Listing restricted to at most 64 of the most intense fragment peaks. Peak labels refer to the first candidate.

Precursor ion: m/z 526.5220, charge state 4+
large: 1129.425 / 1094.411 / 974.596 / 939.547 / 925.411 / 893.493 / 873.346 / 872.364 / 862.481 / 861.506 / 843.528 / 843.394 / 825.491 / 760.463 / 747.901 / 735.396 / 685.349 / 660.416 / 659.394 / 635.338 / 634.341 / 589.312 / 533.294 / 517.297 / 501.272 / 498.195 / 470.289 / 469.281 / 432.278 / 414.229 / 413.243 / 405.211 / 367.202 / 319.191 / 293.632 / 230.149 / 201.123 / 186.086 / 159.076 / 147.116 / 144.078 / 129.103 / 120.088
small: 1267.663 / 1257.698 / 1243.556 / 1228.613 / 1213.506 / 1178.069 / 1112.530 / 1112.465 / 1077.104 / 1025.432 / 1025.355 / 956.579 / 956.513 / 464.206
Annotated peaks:
147.116	y1
319.191	y3
432.278	y4
760.463	y7
861.506	y8
974.596	y9
872.364	b8
129.103	y1-H2O
230.149	y2-H2O
956.579	y9-H2O
1112.465	b11-NH3
What it could be:
#1 SEHPYSNGVSALTTNLLATK: probable
Modified residues: none | Formula: C91H147N25O32 | Mass error: -2.6 ppm | Explained intensity: 28% | Bond coverage: 7 of 19 | Measured neutral mass: 2102.059 Da | Order not shown by the fragments: S1-G8, V9-A11, T14-L16, A18-T19

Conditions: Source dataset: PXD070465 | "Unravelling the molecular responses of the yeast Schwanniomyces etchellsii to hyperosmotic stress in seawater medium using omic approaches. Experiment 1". Conditions of this sample: organism: Schwanniomyces etchellsii; strain: CECT 11406; material: yeast cells. Proteolysis was carried out with trypsin. Recorded on TripleTOF 6600+.